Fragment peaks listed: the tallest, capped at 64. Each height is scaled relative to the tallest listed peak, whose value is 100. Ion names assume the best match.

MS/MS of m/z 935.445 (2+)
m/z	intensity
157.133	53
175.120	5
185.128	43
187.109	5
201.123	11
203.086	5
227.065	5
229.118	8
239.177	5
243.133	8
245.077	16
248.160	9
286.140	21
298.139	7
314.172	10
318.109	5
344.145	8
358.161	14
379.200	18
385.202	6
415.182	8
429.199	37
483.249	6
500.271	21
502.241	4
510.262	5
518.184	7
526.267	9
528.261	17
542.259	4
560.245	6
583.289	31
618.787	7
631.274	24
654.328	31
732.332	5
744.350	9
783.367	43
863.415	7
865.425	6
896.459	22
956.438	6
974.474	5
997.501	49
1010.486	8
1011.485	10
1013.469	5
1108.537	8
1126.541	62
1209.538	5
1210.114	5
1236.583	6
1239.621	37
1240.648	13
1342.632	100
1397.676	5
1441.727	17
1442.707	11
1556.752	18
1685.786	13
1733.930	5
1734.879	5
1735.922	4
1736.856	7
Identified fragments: 248.160: y2+ +TK | 379.200: y3+ +M | 526.267: y4+ +F | 583.289: y5+ +G | 654.328: y6+ +A | 783.367: y7+ +E | 896.459: y8+ +I | 997.501: y9+ +T | 1126.541: y10+ +E | 1239.621: y11+ +I | 1342.632: y12+ +C | 1685.786: y15+ +EDV | 185.128: b2+ +AL | 314.172: b3+ +E | 429.199: b4+ +D | 528.261: b5+ +V | 631.274: b6+ +C | 744.350: b7+ +I | 1108.537: y10-H2O+ | 510.262: b5-H2O+ | 956.438: b9-H2O+ | 157.133: a2+ | 500.271: a5+ | 203.086: int(VC) | 227.065: int(ED-H2O) | 243.133: int(LE) | 245.077: int(ED) | 318.109: int(DVC) | 344.145: int(EDV) | 358.161: int(LED)
Best candidate: ALEDVCIETIEAGFMTK (very strong, 99%)
Mods: none; Formula: C81H132N18O28S2; Theoretical neutral mass: 1868.8900 Da; Intensity explained: 74%; Cleavages seen: 14 of 16

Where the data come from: The analysed material came from Cricetulus griseus. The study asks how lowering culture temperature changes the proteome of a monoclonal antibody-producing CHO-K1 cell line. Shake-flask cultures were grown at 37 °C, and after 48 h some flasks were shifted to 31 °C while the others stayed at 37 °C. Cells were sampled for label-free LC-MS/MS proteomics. Recorded for this sample: strain: CHO-K1 (monoclonal antibody producing); material: cells; medium: SFM-II; treatment: 37 °C (no shift). The proteins underwent trypsin digestion. Instrument and fragmentation method: Orbitrap Eclipse, HCD.